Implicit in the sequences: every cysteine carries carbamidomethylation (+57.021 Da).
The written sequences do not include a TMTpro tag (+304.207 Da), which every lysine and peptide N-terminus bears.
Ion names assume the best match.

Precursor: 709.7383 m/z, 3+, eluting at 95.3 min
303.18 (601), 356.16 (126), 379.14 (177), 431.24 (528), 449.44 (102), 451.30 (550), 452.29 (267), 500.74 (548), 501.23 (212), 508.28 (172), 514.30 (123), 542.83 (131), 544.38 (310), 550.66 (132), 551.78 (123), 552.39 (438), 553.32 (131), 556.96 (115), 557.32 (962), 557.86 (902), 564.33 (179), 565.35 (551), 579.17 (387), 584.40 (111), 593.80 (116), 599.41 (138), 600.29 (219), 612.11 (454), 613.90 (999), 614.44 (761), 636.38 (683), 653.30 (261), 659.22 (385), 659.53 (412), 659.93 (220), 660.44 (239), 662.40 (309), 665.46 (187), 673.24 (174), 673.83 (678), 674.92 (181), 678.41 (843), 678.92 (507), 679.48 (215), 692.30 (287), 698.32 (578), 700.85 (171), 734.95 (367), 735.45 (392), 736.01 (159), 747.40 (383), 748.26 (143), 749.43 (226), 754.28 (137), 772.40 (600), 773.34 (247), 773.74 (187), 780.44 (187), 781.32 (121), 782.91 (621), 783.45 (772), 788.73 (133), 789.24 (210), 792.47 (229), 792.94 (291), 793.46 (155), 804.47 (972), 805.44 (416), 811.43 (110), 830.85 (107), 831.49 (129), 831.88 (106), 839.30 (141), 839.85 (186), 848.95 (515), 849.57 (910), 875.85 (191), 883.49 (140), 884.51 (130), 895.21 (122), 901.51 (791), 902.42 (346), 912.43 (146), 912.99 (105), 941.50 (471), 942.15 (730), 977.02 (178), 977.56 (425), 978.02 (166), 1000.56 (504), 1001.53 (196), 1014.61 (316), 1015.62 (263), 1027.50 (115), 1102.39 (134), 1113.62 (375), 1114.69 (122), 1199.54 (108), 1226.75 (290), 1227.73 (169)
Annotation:
- 303.18: y3
- 431.24: y4
- 451.30: y8(2+)
- 508.28: y9(2+)
- 544.38: y5
- 557.32: b8(2+)
- 564.33: y10(2+)
- 613.90: y11(2+) or b9(2+)
- 659.22: y6
- 662.40: y12(2+)
- 678.41: b10(2+)
- 734.95: b11(2+)
- 772.40: y7
- 773.34: y7 iso1
- 783.45: b12-H2O(2+)
- 792.94: b12(2+)
- 804.47: b5
- 805.44: b5 iso1
- 848.95: b13(2+)
- 883.49: b6-H2O or y8-H2O
- 901.51: y8 or b6
- 912.99: b14(2+)
- 941.50: b15(2+)
- 977.02: b16(2+)
- 1000.56: b7
- 1001.53: b7 iso1
- 1014.61: y9
- 1113.62: b8
- 1114.69: b8 iso1
- 1226.75: y11 or b9
Candidate: LEAGEPVLLEIDLQGAR (prob. 0.99)
Molecular formula: C88[13C]7H160N22[15N]2O30
Precursor mass error: +1.1 ppm
Explained intensity: 41%
Cleavages seen: 11 of 16
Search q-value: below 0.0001
Protein match: Guanylate kinase (gmk, A0A291Q3D7)
Position in protein: 104-120
Precursor neutral mass: 2126.193 Da
Order not fixed by the main ion series: L1-E5, P6-V7

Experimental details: The sample under study is from Streptomyces formicae. Experimental condition: material: whole-cell biomass; medium: SFM agar; time: 5 days growth. Protease used: trypsin. MS instrument: Orbitrap Eclipse | fragmentation: CID. Low-resolution MS/MS; allow 0.5 m/z on fragment masses.